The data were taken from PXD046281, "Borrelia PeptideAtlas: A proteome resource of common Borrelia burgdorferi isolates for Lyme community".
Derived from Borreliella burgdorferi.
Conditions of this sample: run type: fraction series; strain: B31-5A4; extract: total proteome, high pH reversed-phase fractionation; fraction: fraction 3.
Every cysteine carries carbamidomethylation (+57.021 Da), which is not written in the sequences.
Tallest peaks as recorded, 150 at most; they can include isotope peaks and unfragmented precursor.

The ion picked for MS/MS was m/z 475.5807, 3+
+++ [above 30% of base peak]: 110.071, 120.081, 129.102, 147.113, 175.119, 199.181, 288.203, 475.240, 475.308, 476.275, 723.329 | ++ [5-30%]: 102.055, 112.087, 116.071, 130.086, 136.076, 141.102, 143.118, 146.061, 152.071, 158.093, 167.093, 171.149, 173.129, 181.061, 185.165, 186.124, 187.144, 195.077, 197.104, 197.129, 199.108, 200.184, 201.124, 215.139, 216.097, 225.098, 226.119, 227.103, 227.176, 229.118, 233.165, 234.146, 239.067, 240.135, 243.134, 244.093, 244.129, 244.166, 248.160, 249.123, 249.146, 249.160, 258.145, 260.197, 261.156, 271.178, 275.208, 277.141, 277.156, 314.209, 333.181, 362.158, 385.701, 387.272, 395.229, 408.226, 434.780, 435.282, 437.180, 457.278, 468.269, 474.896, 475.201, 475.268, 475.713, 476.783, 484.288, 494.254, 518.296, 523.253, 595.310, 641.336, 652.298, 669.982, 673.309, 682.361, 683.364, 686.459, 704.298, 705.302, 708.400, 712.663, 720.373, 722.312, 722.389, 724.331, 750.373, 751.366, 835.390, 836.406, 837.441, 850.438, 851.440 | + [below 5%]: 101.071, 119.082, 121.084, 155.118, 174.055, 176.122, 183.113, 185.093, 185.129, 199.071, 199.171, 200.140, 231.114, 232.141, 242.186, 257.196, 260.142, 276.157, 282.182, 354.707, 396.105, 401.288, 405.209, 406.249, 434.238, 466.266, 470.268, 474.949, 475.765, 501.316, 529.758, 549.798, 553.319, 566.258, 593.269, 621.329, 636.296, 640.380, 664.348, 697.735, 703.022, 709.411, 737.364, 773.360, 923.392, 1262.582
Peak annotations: nothing assigned
Interpretation: no reliable match
Observed mass: 1423.720 Da